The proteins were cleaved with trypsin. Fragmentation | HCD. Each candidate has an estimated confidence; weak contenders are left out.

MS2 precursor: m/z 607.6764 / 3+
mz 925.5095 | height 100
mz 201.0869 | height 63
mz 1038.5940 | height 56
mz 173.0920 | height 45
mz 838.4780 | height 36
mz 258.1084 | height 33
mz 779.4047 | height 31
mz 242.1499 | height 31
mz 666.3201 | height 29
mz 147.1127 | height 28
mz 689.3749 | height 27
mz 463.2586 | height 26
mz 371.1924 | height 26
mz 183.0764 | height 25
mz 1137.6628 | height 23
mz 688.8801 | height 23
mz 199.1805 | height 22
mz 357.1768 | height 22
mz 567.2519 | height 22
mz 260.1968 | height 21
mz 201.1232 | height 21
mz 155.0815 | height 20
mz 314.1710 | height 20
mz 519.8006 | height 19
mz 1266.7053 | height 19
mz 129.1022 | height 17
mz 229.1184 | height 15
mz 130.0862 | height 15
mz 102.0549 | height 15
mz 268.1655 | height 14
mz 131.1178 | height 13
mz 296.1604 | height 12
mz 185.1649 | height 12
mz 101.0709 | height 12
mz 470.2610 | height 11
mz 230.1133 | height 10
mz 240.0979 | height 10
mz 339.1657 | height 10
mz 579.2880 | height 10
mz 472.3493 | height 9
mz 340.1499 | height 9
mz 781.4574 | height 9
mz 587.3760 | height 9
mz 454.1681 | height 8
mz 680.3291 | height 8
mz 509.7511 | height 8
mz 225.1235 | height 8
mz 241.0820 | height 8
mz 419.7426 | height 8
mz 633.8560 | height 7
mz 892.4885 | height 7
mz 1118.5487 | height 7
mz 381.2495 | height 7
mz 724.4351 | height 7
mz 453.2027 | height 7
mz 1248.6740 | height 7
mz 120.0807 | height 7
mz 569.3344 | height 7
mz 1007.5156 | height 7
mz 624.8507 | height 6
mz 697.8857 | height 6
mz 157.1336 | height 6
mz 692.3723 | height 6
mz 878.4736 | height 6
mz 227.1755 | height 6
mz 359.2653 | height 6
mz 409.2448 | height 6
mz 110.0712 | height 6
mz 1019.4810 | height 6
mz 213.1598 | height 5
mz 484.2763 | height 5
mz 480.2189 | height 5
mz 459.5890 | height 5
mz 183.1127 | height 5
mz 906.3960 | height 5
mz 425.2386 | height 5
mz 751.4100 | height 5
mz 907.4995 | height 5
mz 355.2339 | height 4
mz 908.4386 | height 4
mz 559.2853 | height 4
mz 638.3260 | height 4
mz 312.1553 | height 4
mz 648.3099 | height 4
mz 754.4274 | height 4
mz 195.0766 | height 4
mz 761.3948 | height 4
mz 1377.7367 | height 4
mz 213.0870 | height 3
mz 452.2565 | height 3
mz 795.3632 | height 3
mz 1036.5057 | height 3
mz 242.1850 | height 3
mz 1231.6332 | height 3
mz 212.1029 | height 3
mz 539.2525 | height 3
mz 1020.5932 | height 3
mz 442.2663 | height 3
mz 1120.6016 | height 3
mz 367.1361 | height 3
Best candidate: EAIIQEVISGGHDLVLK (0.99)
Chemical formula: C81H137N21O26 | Error: +1.6 ppm | Share of listed intensity explained: 73% | Cleavages seen: 15 of 16 | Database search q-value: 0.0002 | Termini: one end was not made by the enzyme | Residues the ladder does not order: E1-A2
Fragment matches: 147.1127: y1, 260.1968: y2, 359.2653: y3, 472.3493: y4, 587.3760: y5, 724.4351: y6, 781.4574: y7, 838.4780: y8, 419.7426: y8++, 925.5095: y9, 463.2586: y9++, 1038.5940: y10, 519.8006: y10++, 1137.6628: y11, 569.3344: y11++, 1266.7053: y12, 633.8560: y12++, 697.8857: y13++, 754.4274: y14++, 201.0869: b2, 314.1710: b3, 129.1022: y1-H2O, 130.0862: y1-NH3, 242.1850: y2-H2O, 907.4995: y9-H2O, 624.8507: y12-H2O++, 1377.7367: y13-NH3, 688.8801: y13-H2O++, 689.3749: y13-NH3++, 183.0764: b2-H2O, 296.1604: b3-H2O, 409.2448: b4-H2O, 102.0549: a1, 173.0920: a2, 183.1127: internal IS-H2O, 185.1649: internal VI-CO, 199.1805: internal II-CO, 201.1232: internal IS, 213.1598: internal VI, 227.1755: internal II, 229.1184: internal EV, 230.1133: internal QE-CO, 240.0979: internal QE-H2O, 242.1499: internal IQ, 258.1084: internal QE, 339.1657: internal QEV-H2O, 355.2339: internal IIQ, 357.1768: internal QEV, 367.1361: internal GGHD, 371.1924: internal IQE, 470.2610: internal IQEV, 484.2763: internal IIQE, 101.0709: imm(Q), 110.0712: imm(H)